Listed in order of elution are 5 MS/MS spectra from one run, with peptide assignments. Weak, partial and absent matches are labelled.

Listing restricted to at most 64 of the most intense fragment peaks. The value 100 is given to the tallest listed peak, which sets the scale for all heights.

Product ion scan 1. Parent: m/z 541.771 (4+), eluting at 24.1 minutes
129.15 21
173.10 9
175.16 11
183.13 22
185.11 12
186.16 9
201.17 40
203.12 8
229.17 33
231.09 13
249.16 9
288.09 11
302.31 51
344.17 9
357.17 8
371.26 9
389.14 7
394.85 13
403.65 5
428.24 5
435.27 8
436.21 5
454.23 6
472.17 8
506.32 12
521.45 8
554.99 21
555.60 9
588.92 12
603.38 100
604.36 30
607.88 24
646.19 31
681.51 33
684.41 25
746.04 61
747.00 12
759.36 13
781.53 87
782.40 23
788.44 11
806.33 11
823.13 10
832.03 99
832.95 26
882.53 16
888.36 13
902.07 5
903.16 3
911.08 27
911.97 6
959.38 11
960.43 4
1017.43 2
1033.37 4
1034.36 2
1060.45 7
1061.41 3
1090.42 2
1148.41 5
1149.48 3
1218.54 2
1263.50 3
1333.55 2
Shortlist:
* LDDGTTAESTRNN(deam)GKPALFR	0.85
* LDDGTTAESTRN(deam)NGKPALFR	0.15
The fragments leave the site open.
What each peak is, taking the likeliest candidate:
y1	175.16
y3	435.27
y4	506.32
y7	788.44
y7++	394.85
y12++	681.51
y13++	746.04
y15++	832.03
y16++	882.53
y16+++	588.92
y17++	911.08
y17+++	607.88
y18+++	646.19
y19+++	684.41
b2	229.17
b3	344.17
y15-H2O++	823.13
y17-H2O++	902.07
a2	201.17
y5++ or b6++	302.31
b15+++ or y14+++	521.45
y5 or b6	603.38
y14++ or b15++	781.53

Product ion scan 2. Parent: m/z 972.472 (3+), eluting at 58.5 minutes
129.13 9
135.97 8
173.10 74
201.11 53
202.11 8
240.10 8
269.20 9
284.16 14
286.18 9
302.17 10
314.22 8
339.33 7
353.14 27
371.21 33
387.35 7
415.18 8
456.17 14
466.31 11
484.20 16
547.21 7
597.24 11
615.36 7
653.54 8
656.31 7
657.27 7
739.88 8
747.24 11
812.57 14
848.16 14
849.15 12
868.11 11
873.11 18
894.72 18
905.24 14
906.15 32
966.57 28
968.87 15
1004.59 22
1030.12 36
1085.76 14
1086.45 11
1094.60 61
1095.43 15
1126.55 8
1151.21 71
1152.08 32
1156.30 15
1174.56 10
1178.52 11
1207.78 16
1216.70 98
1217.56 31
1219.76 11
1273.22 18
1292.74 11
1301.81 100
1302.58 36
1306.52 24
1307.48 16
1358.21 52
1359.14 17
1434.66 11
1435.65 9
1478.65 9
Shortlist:
* SIIGLMIESNIHEGN(deam)QSSEQPRSEMK	0.85
* SIIGLMIESNIHEGNQ(deam)SSEQPRSEMK	0.15
The fragments leave the site open.
What each peak is, taking the likeliest candidate:
y6	747.24
y8	1004.59
y10	1178.52
y11	1306.52
y13	1478.65
y13++	739.88
y15++	873.11
y18++	1030.12
y19++	1094.60
y20++	1151.21
y21++	1216.70
y22++	1273.22
y23++	1301.81
y23+++	868.11
y24++	1358.21
y24+++	906.15
b2	201.11
b3	314.22
b4	371.21
b5	484.20
b6	615.36
y1-H2O	129.13
y23-H2O++	1292.74
b4-H2O	353.14
b5-H2O	466.31
b6-H2O	597.24
a2	173.10
a3	286.18
prec-H2O+++	966.57
y11 isotope	1307.48

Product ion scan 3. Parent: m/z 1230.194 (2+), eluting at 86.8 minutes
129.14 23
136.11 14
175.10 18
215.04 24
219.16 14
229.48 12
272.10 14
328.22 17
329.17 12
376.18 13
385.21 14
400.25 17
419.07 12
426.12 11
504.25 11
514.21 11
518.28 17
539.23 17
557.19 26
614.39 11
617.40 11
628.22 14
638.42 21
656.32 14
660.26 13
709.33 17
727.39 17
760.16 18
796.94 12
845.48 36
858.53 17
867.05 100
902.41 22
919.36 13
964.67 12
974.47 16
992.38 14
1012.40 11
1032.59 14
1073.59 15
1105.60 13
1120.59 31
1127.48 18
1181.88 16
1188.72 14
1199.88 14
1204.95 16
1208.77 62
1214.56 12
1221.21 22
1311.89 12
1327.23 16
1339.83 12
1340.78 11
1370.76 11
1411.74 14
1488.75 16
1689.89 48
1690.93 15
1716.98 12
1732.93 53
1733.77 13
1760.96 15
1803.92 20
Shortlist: none found

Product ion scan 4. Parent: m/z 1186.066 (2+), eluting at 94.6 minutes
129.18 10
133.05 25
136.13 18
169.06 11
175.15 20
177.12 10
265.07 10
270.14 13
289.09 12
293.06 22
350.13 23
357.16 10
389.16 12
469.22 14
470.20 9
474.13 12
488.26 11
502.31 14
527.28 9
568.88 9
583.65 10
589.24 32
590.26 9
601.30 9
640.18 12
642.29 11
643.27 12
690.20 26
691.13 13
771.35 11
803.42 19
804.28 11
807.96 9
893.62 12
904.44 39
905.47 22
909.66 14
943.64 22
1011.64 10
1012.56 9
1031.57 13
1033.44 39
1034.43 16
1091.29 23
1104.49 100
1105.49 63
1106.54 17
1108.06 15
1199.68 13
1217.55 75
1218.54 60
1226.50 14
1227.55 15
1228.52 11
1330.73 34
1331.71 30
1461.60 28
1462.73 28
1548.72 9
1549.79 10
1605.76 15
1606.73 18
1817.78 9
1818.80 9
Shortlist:
* YEGFGPN(deam)GSMIIAETLTSNVNR	0.85
What each peak is:
y1	175.15
y2	289.09
y4	502.31
y5	589.24
y6	690.20
y7	803.42
y8	904.44
y9	1033.44
y10	1104.49
y11	1217.55
y12	1330.73
y13	1461.60
y14	1548.72
y15	1605.76
y17	1817.78
y17++	909.66
y19++	1011.64
b2	293.06
b3	350.13
y11-H2O	1199.68
a2	265.07
a4	469.22
y5 isotope	590.26
y6 isotope	691.13
y7 isotope	804.28
y8 isotope	905.47
y9 isotope	1034.43
y10 isotope	1105.49
y11 isotope	1218.54
y12 isotope	1331.71
y13 isotope	1462.73
y14 isotope	1549.79
y15 isotope	1606.73
y17 isotope	1818.80

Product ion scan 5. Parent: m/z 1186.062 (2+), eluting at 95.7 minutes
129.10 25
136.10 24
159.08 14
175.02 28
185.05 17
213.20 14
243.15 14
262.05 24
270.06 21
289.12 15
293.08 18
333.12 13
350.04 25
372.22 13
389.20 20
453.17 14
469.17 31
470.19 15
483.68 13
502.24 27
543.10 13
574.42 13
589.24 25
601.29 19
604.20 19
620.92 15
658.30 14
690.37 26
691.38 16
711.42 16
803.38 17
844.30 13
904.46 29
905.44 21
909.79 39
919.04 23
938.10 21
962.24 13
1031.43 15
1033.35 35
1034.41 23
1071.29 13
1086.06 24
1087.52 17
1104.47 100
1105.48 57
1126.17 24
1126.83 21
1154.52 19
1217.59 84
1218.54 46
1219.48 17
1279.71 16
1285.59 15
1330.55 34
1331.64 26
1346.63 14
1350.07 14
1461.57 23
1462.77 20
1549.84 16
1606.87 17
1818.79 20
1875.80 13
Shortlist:
* YEGFGPN(deam)GSMIIAETLTSNVNR	0.90
What each peak is:
y1	175.02
y2	289.12
y4	502.24
y5	589.24
y6	690.37
y7	803.38
y8	904.46
y9	1033.35
y10	1104.47
y11	1217.59
y12	1330.55
y13	1461.57
y17++	909.79
y18++	938.10
b2	293.08
b3	350.04
b11	1154.52
y10-NH3	1087.52
a4	469.17
y8 isotope	905.44
y9 isotope	1034.41
y10 isotope	1105.48
y11 isotope	1218.54
y12 isotope	1331.64

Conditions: Digestion of the proteins employed trypsin. Instrument: Orbitrap Fusion; fragmentation: HCD. Fragment tolerance: 0.5 m/z.